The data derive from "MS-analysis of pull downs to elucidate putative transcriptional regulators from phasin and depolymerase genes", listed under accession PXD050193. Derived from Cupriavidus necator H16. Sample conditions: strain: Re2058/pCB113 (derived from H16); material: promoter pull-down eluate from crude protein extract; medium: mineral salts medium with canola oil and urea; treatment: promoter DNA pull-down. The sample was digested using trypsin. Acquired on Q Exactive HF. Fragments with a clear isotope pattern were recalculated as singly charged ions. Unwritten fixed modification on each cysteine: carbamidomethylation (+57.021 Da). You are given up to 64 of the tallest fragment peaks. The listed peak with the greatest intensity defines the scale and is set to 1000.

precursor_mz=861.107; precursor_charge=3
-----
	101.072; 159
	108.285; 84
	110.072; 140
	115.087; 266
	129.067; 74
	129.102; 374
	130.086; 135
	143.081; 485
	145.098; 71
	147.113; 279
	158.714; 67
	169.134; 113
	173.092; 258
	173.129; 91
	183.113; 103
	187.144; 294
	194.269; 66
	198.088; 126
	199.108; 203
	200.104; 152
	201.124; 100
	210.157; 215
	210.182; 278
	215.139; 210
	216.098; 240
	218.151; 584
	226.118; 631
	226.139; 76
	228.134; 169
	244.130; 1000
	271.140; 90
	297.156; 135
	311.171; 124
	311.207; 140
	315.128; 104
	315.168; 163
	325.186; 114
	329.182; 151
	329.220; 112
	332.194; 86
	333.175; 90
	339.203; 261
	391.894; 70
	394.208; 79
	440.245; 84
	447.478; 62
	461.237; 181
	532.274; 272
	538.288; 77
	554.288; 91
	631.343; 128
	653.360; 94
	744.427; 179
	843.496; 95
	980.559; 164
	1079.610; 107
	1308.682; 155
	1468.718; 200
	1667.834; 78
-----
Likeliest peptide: AATLNTVTAAAQCGGDVHVLVAGAN[Deamidated]AK (prob. 0.95)
Modified residues: deamidation on N25 | Calculated monoisotopic mass: 2580.2966 Da | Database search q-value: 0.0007 | Species: Cupriavidus necator
Labelled peaks: [(244.130, "b3"), (226.118, "b3-H2O"), (218.151, "y2"), (143.081, "b2"), (129.102, "y1-H2O"), (187.144, "internal TL-CO"), (147.113, "y1"), (532.274, "y6"), (115.087, "a2"), (339.203, "b4-H2O"), (173.092, "internal AT"), (216.098, "internal NT"), (215.139, "internal TL"), (1468.718, "y15"), (461.237, "y5"), (744.427, "y8"), (228.134, "internal LN"), (980.559, "y10"), (315.168, "y3-H2O"), (101.072, "imm Q"), (1308.682, "y14"), (200.104, "internal AQ"), (329.182, "internal TLN"), (110.072, "imm H"), (130.086, "y1-NH3"), (631.343, "y7"), (198.088, "internal NT-H2O"), (311.171, "internal TLN-H2O"), (1079.610, "y11"), (315.128, "internal AGAN[Deamidated]"), (201.124, "y2-NH3"), (843.496, "y9"), (653.360, "b7-H2O"), (554.288, "b6-H2O"), (271.140, "internal AAQ"), (333.175, "y3"), (1667.834, "y17"), (129.067, "internal AG"), (145.098, "internal AT-CO")]